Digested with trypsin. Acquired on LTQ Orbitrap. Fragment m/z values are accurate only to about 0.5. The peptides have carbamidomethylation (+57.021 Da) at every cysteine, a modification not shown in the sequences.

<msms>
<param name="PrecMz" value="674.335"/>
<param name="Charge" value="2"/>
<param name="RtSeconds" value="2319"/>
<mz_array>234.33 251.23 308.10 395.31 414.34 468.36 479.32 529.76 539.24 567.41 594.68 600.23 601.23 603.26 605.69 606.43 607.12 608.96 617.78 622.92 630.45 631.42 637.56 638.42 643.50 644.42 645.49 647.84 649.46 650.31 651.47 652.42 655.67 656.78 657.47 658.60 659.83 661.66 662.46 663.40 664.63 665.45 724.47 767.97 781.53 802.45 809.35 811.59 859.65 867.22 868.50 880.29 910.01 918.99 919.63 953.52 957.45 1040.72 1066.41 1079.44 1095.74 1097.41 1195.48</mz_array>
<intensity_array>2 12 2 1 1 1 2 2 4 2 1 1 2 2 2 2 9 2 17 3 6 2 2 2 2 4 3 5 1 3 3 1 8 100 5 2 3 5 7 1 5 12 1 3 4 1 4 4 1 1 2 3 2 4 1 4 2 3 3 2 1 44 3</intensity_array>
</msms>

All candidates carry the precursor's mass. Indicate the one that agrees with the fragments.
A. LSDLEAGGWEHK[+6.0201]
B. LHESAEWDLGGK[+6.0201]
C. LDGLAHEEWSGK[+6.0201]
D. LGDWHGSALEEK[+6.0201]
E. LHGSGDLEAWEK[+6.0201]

(E)

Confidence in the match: secure
Fragment assignments:
m/z 251.23: b2
m/z 539.24: y4
m/z 567.41: b6
m/z 617.78: y11^2
m/z 650.31: y5-H2O
m/z 662.46: b7-H2O
m/z 663.40: b7-H2O 13C
m/z 665.45: precursor-H2O^2
m/z 809.35: b8
m/z 880.29: b9
m/z 953.52: y8
m/z 1066.41: b10
m/z 1097.41: y10
m/z 1195.48: b11